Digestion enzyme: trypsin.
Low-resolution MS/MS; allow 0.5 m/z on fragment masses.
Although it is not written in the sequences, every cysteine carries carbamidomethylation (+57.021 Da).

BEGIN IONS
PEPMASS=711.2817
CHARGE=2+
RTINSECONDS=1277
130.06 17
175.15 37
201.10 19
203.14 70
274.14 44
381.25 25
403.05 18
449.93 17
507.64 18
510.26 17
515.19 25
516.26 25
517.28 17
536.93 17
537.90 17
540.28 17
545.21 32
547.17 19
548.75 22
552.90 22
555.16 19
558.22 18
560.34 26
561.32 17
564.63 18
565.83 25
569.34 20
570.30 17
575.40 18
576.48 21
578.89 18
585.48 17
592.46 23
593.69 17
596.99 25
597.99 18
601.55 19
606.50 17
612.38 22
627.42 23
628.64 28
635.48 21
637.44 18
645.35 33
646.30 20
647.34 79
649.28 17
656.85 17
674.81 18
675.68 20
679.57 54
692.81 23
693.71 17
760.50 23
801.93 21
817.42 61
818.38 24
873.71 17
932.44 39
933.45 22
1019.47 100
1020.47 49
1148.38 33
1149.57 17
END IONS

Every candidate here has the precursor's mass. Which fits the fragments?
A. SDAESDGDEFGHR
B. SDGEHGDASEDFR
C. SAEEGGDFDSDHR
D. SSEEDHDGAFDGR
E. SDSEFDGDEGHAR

Chosen: A (SDAESDGDEFGHR). The matched b and y ions number 12 for A, 4 for B, 2 for C, 2 for D and 4 for E.

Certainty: very high, 99%
Ion assignments: 516.26: y4 | 645.35: y5 | 760.50: y6 | 817.42: y7 | 932.44: y8 | 1019.47: y9 | 510.26: y9²⁺ | 1148.38: y10 | 203.14: b2 | 274.14: b3 | 403.05: b4 | 175.15: y1 or a2 | 818.38: y7+i | 933.45: y8+i | 1020.47: y9+i | 1149.57: y10+i